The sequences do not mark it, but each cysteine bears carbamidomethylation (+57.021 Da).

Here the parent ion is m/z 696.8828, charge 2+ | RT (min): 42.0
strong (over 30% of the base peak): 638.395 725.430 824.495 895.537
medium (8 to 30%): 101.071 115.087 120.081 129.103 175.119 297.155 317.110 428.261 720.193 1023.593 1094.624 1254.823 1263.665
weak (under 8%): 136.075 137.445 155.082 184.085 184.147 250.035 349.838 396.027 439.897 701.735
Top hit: SGGPAQAVSPIGPVR
ID confidence: confident
Modified residues: none
Precursor error: -0.8 ppm
Intensity explained: 73%
Cleavages seen: 8 of 14
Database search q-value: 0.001
Specificity: one end was not made by the enzyme
Residues whose order the peaks leave open: S1-P4, P10-I11, G12-V14
Labelled peaks: 895.54 (y9); 725.43 (y7); 824.50 (y8); 638.40 (y6); 1023.59 (y10); 297.16 (PAQ internal); 428.26 (y4); 1094.62 (y11); 101.07 (imm. Q); 175.12 (y1); 155.08 (GP internal)

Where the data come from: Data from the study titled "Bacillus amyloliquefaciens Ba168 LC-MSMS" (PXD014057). This sample is of Bacillus amyloliquefaciens origin. The sample: strain: Ba168 (CGMCC 6462); material: culture supernatant proteins; medium: inorganic nitrogen medium (glucose, ammonium sulfate); time: 72 h; extract: ammonium sulfate precipitate, tryptic digest. Enzyme: trypsin. Which instrument? Q Exactive.